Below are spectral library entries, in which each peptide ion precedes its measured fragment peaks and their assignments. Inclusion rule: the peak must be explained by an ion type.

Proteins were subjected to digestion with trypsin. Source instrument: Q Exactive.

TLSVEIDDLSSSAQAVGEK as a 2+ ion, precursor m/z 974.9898
101.071 86 immonium Q
102.055 33 immonium E
129.103 129 y1-H2O
130.086 117 y1-NH3
143.118 47 int. AV-CO
147.113 157 y1
159.077 41 int. SA
159.113 366 int. SV-CO
171.112 57 int. AV
187.108 385 int. SV
187.144 999 a2
197.128 42 b2-H2O
200.103 47 int. AQ
201.123 96 int. LS
215.139 671 b2
229.118 141 int. VE
284.161 709 b3-H2O
302.171 295 b3
316.151 326 y3-NH3
333.178 439 y3
344.144 138 int. IDD
383.229 217 b4-H2O
429.235 89 int. LSVE
432.248 240 y4
457.227 48 int. VEID
473.186 42 int. EIDD
503.285 395 y5
512.273 67 b5-H2O
530.283 72 b5
613.319 41 y6-H2O
631.335 104 y6
702.382 86 y7
789.411 99 y8
876.452 229 y9
963.468 378 y10
968.493 42 b9-H2O
1076.548 54 y11
1191.568 58 y12
1306.616 256 y13
1419.692 182 y14
1548.735 135 y15
How sure: 0.99

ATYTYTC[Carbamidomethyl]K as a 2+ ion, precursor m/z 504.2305
129.103 93 y1-H2O
136.076 999 immonium Y
145.097 212 a2
173.092 95 b2
237.124 345 int. TY-CO
247.108 50 int. TY-H2O
265.118 81 int. TY
307.145 386 y2
408.191 208 y3
571.257 106 y4
672.303 71 y5
How sure: 0.99

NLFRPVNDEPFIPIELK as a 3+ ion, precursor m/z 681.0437
102.056 189 immonium E
120.081 324 immonium F
129.103 253 y1-H2O
130.087 131 y1-NH3
147.113 220 y1
169.134 71 int. PV-CO
183.150 337 int. IP-CO
197.128 79 int. PV
200.140 875 a2
211.145 300 int. IP
215.139 46 int. IE-CO
217.134 373 int. PF-CO
228.134 145 b2
230.077 34 int. ND
243.134 76 int. IE
245.078 32 int. DE
245.129 531 int. PF
260.198 220 y2
304.178 28 int. FR
311.170 32 int. PVN
340.188 643 int. PIE
358.212 108 int. PFI
371.229 176 y3-H2O
375.204 36 b3
389.242 131 y3
426.198 71 int. PVND
453.270 259 int. IPIE
531.304 131 b4
599.378 999 y5
699.431 35 a6
712.463 163 y6
727.428 43 b6
859.532 93 y7
939.467 117 b8-NH3
1057.540 181 a9
1068.510 64 b9-NH3
1085.543 175 b9
How sure: 0.99

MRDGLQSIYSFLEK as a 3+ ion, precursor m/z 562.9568
101.071 128 immonium Q
102.056 622 immonium E
120.081 870 immonium F
129.103 342 y1-H2O
130.086 458 y1-NH3
136.076 999 immonium Y
147.113 871 y1
258.144 114 y2-H2O
276.156 62 y2
380.160 71 int. YSF-H2O
389.239 50 y3
398.172 44 int. YSF
460.188 162 b4
545.285 326 a5
573.281 169 b5
623.332 53 y5
760.378 63 a7
771.361 48 b7-NH3
786.393 97 y6
788.377 70 b7
How sure: 0.99